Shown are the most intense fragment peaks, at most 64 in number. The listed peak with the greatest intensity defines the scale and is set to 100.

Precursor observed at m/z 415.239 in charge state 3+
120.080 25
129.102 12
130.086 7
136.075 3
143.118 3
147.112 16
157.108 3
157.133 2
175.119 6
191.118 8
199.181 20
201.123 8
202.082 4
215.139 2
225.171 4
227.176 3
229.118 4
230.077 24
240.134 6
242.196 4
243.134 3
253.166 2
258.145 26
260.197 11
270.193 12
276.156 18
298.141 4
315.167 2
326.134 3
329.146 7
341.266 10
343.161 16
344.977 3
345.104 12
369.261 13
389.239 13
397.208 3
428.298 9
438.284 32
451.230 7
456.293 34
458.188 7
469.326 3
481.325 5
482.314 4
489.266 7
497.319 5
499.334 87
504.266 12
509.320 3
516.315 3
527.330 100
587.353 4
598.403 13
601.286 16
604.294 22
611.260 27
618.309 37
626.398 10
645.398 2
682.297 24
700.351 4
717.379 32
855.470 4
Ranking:
  RLVSAVNDIEK (confidence 99%)
PTMs: none | Theoretical neutral mass: 1242.6932 Da | Matched intensity: 71% | Bond coverage: 9 of 10 | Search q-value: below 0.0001 | Order taken from the database: R1-L2
Peak labels: 147.11 is y1 | 276.16 is y2 | 389.24 is y3 | 504.27 is y4 | 618.31 is y5 | 717.38 is y6 | 270.19 is b2 | 369.26 is b3 | 456.29 is b4 | 527.33 is b5 | 626.40 is b6 | 855.47 is b8 | 129.10 is y1-H2O | 130.09 is y1-NH3 | 258.15 is y2-H2O | 601.29 is y5-NH3 | 700.35 is y6-NH3 | 253.17 is b2-NH3 | 438.28 is b4-H2O | 509.32 is b5-H2O | 242.20 is a2 | 341.27 is a3 | 428.30 is a4 | 499.33 is a5 | 598.40 is a6 | 201.12 is internal DI-CO | 202.08 is internal ND-CO | 215.14 is internal IE-CO | 229.12 is internal DI | 230.08 is internal ND | 243.13 is internal IE | 329.15 is internal VND | 343.16 is internal NDI

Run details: Proteins were digested with trypsin. Spectra were acquired on Orbitrap Fusion Lumos.